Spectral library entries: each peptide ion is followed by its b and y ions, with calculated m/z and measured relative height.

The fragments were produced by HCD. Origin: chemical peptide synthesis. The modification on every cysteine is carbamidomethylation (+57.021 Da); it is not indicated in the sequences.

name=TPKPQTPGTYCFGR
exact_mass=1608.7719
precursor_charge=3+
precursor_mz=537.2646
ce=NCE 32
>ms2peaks
175.119   12 [y1]
199.108   13 [b2]
232.140   14 [y2]
270.123   6 [y4++]
276.661   7 [b5++]
327.203   13 [b3]
351.655   14 [y5++]
379.209   42 [y3]
402.179   2 [y6++]
404.222   4 [b8++]
454.745   2 [b9++]
479.216   79 [y8++]
529.740   4 [y9++]
539.240   100 [y4]
552.314   33 [b5]
616.292   1 [b11++]
642.296   5 [y11++]
653.362   62 [b6]
702.303   79 [y5]
706.343   5 [y12++]
803.350   40 [y6]
807.436   9 [b8]
860.372   82 [y7]
908.484   8 [b9]
957.425   97 [y8]
1058.472   4 [y9]
1283.584   2 [y11]
$$$$

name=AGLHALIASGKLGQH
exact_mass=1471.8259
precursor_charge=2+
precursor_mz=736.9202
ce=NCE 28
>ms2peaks
156.077   100 [y1]
284.135   6 [y2]
341.157   14 [y3]
379.209   39 [b4]
450.246   57 [b5]
454.241   11 [y4]
563.330   57 [b6]
582.336   4 [y5]
616.349   49 [y12++]
639.357   16 [y6]
659.385   10 [b14++]
672.891   8 [y13++]
676.414   42 [b7]
701.402   5 [y14++]
726.389   31 [y7]
747.451   20 [b8]
797.426   61 [y8]
834.483   10 [b9]
891.505   2 [b10]
910.510   47 [y9]
1019.600   7 [b11]
1023.595   40 [y10]
1094.632   34 [y11]
1132.684   7 [b12]
1317.764   23 [b14]
$$$$

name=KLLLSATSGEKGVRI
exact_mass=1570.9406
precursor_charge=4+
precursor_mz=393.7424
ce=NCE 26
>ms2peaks
132.102   8 [y1]
242.186   6 [b2]
278.197   2 [b5++]
282.500   2 [y8+++]
286.698   4 [y5++]
288.203   5 [y2]
316.182   4 [y9+++]
339.861   1 [y10+++]
351.219   2 [y6++]
355.270   54 [b3]
368.872   2 [y11+++]
379.730   21 [y7++]
387.271   2 [y3]
423.246   71 [y8++]
444.293   21 [y4]
468.354   31 [b4]
473.769   100 [y9++]
500.787   10 [b10++]
509.288   62 [y10++]
552.804   69 [y11++]
555.386   11 [b5]
572.388   9 [y5]
609.346   1 [y12++]
626.424   8 [b6]
701.430   3 [y6]
758.452   8 [y7]
845.484   6 [y8]
946.532   2 [y9]
$$$$

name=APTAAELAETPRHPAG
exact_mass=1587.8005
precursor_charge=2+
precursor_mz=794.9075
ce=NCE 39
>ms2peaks
169.097   68 [b2]
244.129   52 [y3]
270.145   99 [b3]
341.182   70 [b4]
381.188   20 [y4]
412.219   17 [b5]
468.238   6 [y9++]
537.289   11 [y5]
541.262   22 [b6]
634.342   75 [y6]
654.346   7 [b7]
735.390   51 [y7]
864.432   51 [y8]
935.469   100 [y9]
1048.553   86 [y10]
1177.596   53 [y11]
1208.627   5 [b12]
1248.633   69 [y12]
1319.670   36 [y13]
1420.718   34 [y14]
$$$$